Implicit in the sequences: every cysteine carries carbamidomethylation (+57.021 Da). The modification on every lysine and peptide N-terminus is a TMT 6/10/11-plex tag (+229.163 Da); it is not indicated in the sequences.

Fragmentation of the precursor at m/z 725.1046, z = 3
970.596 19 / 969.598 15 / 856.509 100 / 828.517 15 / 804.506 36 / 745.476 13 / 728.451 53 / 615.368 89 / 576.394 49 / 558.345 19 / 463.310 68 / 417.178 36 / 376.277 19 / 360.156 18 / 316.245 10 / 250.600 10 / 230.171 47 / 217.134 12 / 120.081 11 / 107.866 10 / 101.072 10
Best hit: NTLGLQLVGPFDILSK, very high, 99%
Theoretical neutral mass: 2172.2924 Da
Precursor mass error: -0.2 ppm
Bonds covered: 9 of 15
Source protein: Histone PARylation factor 1 (hpf1, Q7SXS8)
Residues: 77-92
Organism: Danio rerio
Precursor neutral mass: 2172.292 Da
Residues whose order the peaks leave open: N1-L3, V8-F11, D12-I13
What each peak is:
970.596 19 "b7 iso1" / 969.598 15 "b7" / 856.509 100 "b6" / 828.517 15 "a6" / 804.506 36 "y5" / 745.476 13 "none" / 728.451 53 "b5" / 615.368 89 "b4" / 576.394 49 "y3" / 558.345 19 "b3" / 463.310 68 "y2" / 417.178 36 "int. GPFD" / 376.277 19 "y1" / 360.156 18 "int. PFD" / 316.245 10 "none" / 250.600 10 "none" / 230.171 47 "intact tag" / 217.134 12 "none" / 120.081 11 "F immonium" / 107.866 10 "none" / 101.072 10 "Q immonium"

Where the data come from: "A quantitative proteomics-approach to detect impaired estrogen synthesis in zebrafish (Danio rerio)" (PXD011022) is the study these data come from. organism=Danio rerio. Experimental condition: material: testis; time: 21 days exposure. Peptides were produced with trypsin as the protease. Instrument | Q Exactive.